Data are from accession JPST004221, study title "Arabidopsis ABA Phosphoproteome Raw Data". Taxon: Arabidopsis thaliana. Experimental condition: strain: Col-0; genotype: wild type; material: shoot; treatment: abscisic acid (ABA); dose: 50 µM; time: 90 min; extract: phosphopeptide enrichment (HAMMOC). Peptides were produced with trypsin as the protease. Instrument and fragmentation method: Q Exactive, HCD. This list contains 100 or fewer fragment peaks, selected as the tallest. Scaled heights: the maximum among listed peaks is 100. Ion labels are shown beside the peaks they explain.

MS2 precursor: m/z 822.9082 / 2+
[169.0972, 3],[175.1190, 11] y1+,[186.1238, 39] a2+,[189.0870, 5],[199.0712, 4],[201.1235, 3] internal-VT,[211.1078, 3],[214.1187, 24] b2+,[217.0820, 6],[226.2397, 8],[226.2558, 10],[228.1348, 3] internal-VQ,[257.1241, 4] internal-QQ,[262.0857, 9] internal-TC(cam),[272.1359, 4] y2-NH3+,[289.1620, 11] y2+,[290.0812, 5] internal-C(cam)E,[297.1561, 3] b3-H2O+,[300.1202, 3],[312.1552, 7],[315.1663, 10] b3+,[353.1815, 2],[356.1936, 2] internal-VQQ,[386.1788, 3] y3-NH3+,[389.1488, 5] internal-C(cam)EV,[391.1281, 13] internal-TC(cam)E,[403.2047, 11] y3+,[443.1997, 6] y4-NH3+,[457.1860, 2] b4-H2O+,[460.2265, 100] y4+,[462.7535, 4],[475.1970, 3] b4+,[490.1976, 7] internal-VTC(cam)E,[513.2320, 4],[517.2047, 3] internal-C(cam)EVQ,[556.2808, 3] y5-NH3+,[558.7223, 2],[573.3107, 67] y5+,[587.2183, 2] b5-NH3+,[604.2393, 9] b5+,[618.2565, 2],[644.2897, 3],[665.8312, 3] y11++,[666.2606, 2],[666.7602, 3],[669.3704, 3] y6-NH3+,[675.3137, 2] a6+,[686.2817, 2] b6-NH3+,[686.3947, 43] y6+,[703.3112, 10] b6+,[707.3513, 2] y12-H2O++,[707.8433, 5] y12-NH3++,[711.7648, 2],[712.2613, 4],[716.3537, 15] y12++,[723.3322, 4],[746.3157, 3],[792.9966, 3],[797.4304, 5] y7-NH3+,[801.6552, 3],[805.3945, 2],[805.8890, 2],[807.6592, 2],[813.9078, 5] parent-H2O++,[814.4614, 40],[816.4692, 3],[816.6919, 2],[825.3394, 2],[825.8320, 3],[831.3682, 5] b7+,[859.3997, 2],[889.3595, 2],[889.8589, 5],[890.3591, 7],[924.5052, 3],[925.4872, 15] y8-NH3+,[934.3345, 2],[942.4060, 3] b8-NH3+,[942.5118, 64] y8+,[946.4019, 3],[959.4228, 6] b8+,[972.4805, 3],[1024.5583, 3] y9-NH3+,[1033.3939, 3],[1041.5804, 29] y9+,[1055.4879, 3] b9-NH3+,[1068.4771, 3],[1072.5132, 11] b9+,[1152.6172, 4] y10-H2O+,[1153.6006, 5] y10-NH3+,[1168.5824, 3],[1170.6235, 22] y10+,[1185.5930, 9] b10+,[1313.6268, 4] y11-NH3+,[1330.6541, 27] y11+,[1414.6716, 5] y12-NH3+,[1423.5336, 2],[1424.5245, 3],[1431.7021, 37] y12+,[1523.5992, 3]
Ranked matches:
1. NVTC(cam)EVQQLLGNNR, probability 99%
Calculated mass: 1643.8050 Da
Mass error: -1.9 ppm
Backbone bonds with an ion: 12 of 13
Neutral mass: 1643.802 Da